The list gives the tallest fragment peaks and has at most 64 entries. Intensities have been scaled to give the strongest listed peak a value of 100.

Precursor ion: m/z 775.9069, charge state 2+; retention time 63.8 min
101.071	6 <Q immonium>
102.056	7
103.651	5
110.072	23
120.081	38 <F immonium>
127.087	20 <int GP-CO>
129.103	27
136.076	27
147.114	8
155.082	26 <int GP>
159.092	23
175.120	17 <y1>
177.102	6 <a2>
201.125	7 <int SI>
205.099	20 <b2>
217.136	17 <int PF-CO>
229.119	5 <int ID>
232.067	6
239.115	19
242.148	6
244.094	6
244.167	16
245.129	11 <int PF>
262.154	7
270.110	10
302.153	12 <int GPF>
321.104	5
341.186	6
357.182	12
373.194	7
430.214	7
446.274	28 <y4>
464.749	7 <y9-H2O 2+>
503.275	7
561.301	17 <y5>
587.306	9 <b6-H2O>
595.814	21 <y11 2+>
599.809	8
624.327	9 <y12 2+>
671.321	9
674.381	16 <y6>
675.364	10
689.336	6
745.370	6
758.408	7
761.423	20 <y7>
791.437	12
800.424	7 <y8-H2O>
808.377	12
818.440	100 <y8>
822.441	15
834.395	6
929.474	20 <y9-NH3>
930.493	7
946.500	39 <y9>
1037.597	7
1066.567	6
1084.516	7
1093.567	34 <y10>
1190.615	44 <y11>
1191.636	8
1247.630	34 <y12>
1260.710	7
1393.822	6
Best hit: FGVGPFQGSIDASIR 0.99
Calculated monoisotopic mass: 1549.7889 Da
Matched intensity: 61%
Neutral mass: 1549.799 Da

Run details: The sample derives from Saccharomyces cerevisiae. Experimental condition: material: mitochondria; genotype: fmp40 deletion; method: Orbitrap Exploris 480, DDA positive mode. Enzyme used for proteolysis: trypsin. Ion dissociation was performed by HCD.